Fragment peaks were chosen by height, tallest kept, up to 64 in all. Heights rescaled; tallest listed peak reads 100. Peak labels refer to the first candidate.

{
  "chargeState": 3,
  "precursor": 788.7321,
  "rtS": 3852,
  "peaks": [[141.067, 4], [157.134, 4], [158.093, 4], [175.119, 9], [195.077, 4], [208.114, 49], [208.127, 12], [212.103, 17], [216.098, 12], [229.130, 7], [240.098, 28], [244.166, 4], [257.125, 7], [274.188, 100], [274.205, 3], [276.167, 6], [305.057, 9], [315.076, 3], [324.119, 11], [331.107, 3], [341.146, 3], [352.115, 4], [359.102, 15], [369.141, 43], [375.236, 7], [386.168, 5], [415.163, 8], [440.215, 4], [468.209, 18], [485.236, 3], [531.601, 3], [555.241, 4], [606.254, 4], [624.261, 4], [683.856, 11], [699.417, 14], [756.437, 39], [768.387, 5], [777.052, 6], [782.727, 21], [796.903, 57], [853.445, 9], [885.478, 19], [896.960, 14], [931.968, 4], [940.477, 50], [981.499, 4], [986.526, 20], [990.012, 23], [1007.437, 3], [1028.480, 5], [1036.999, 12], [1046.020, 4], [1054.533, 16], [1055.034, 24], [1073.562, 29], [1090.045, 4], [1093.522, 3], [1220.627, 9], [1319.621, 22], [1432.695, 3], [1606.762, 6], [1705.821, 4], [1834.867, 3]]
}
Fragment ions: 175.119 is y1, 274.188 is y2, 683.856 is y11^2, 796.903 is y13^2, 853.445 is y14^2, 896.960 is y15^2, 940.477 is y16^2, 990.012 is y17^2, 1054.533 is y18^2, 1090.045 is y19^2, 257.125 is b2, 386.168 is b3, 485.236 is b4, 931.968 is y16-NH3^2, 981.499 is y17-NH3^2, 240.098 is b2-NH3, 369.141 is b3-NH3, 468.209 is b4-NH3, 555.241 is b5-NH3, 1036.999 is b18-H2O^2, 158.093 is a1, 229.130 is a2, 782.727 is precursor-H2O^3, 216.098 is internal TN, 1055.034 is y18^2 13C
Best match: [Carbamidomethyl]-QAEVSSIPEHLTNC[Carbamidomethyl]VRPDVR
Posterior probability: 40%
Observed mass: 2363.174 Da

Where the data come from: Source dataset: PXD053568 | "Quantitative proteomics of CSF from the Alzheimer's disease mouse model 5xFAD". Biological source: Mus musculus. The sample: material: cerebrospinal fluid. The peptides come from proteins digested with trypsin. Which instrument and fragmentation? Q Exactive HF and HCD.